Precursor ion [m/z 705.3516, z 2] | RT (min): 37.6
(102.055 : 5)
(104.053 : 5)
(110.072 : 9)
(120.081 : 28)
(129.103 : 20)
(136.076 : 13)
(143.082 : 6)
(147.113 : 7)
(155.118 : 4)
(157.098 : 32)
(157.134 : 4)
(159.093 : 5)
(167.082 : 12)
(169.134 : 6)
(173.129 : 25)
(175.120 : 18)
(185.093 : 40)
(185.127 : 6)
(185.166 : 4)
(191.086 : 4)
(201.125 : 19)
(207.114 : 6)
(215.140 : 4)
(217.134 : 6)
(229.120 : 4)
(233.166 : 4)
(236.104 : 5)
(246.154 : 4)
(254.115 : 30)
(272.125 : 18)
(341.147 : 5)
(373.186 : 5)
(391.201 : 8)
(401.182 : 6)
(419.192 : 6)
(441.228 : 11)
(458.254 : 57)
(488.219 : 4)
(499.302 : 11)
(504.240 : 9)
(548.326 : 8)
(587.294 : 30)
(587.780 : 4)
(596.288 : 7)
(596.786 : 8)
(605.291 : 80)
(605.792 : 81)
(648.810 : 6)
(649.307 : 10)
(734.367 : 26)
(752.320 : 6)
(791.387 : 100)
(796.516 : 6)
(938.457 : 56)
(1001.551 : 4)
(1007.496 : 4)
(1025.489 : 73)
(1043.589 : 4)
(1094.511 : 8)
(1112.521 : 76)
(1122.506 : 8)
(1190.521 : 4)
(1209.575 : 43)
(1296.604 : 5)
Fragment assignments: 102.055 immonium E | 120.081 immonium F | 157.098 int(SP-CO) | 159.093 immonium W | 167.082 int(SP-H2O) | 173.129 a2 | 175.120 y1 | 185.093 int(SP) | 201.125 b2 | 254.115 int(SPS-H2O) | 272.125 int(SPS) | 419.192 int(PSSF) | 441.228 y3-NH3 | 458.254 y3 | 504.240 y8-H2O(2+) | 587.294 y4 | 596.288 y10-H2O(2+) | 596.786 y10-H2O(2+)+i | 605.291 y10(2+) | 605.792 y10(2+)+i | 648.810 y11(2+) | 649.307 y11(2+)+i | 734.367 y5 | 791.387 y6 | 938.457 y7 | 1025.489 y8 | 1094.511 y9-H2O | 1112.521 y9 | 1209.575 y10 | 1296.604 y11
Proposed peptide: LSPSSFGFEPWR (0.99)
Modified residues: none
Molecular formula: C67H92N16O18
Calculated monoisotopic mass: 1408.6776 Da
Intensity explained: 82%
Cleavages seen: 10 of 11
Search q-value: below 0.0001
Protein match: Nitroreductase family protein (DVU_3136, Q726H2)
Precursor neutral mass: 1408.689 Da
Order taken from the database: P10-W11

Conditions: Organisms in this study: Nitratidesulfovibrio vulgaris str. Hildenborough and Methanococcus maripaludis S2. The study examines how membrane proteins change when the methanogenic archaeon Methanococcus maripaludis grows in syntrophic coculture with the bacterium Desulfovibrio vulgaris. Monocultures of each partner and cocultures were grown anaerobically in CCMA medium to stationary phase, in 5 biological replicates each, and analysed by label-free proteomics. Sample conditions: material: whole cells; medium: CCMA medium, anaerobic, 37 °C; time: stationary phase. Protease for the digest: trypsin. The spectra come from Orbitrap Exploris 480, and fragmentation was by HCD.